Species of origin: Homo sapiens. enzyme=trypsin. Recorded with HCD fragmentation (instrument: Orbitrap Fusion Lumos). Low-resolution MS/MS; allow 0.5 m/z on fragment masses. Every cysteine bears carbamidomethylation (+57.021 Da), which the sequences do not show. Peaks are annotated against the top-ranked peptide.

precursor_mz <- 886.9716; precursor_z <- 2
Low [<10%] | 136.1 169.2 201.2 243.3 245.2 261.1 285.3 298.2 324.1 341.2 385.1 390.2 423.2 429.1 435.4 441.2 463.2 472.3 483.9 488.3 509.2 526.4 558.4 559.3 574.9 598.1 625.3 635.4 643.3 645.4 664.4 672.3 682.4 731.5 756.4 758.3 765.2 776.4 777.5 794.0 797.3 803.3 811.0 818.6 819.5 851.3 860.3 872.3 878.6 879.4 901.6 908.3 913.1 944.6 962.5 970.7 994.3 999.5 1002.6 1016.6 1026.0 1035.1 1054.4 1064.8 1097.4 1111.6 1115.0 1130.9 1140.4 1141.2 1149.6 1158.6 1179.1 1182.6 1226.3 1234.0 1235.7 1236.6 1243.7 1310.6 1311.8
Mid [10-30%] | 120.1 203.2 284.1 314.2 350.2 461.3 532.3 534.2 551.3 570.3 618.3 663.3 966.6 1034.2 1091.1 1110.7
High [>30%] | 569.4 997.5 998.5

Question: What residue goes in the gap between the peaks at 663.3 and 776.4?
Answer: The gap amounts to 113.1; the matching residue is leucine or isoleucine (L/I) at residue mass 113.1.

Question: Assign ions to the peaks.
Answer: immonium F 120.1, b3 350.2, a4 435.4, b4 463.2, y4 472.3, y5-H2O 551.3, y5 569.4, y5 isotope 570.3, a6 635.4, b6-H2O 645.4, b6 663.3, b6 isotope 664.4, y6 682.4, b7-H2O 758.3, b7 776.4, y9 997.5, y9 isotope 998.5, y10 1110.7, y10 isotope 1111.6

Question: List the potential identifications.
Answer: AMFLEAIPMSIPPEVK
Match probability: 0.99

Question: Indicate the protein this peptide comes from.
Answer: Alpha-1-antitrypsin (SERPINA1, P01009), residues 374 to 389.

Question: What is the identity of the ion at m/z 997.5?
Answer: m/z 997.5 represents y9, namely the last 9 residues (PMSIPPEVK), charge 1+.